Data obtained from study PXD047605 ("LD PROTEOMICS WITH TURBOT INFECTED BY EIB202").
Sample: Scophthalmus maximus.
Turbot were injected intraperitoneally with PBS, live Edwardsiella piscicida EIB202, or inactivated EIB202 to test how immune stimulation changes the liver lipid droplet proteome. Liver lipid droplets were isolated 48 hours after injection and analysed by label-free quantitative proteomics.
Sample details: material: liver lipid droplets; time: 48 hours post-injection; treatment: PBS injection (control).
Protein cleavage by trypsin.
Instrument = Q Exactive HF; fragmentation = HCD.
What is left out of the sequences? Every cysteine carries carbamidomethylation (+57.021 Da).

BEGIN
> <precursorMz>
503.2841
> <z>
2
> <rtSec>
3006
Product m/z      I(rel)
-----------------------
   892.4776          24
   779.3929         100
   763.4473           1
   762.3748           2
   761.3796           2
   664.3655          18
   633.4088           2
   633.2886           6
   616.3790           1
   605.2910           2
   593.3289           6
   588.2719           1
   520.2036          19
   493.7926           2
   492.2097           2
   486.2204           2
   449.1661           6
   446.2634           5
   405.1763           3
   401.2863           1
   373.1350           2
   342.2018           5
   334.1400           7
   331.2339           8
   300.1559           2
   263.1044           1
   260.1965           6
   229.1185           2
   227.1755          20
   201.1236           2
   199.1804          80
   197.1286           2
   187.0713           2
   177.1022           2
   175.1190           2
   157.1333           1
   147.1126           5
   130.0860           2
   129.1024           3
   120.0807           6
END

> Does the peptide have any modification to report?
No reportable modification.

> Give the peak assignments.
y1 +K: 147.1126
y2 +I: 260.1965
y3 +A: 331.2339
y4 +D: 446.2634
y5 +F: 593.3289
y6 +A: 664.3655
y7 +D: 779.3929
y8 +L: 892.4776
b2 +LL: 227.1755
b3 +D: 342.2018
y1-18: 129.1024
y1-17: 130.0860
y7-18: 761.3796
a2: 199.1804
int. DA: 187.0713
int. LD-28: 201.1236
int. LD: 229.1185
int. FD: 263.1044
int. LDA: 300.1559
int. DAF: 334.1400
int. AFDA: 405.1763
int. DAFD: 449.1661
Imm-F: 120.0807

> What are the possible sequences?
LLDAFDAIK
Estimated confidence: near certain

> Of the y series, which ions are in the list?
y1, y2, y3, y4, y5, y6, y7 and y8.

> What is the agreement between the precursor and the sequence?
The deviation from the calculated m/z of 503.2844 is -0.6 ppm.

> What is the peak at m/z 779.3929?
The peak at m/z 779.3929 comes from y7, that is, the last 7 residues (DAFDAIK), charge 1+.

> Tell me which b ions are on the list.
b2 and b3.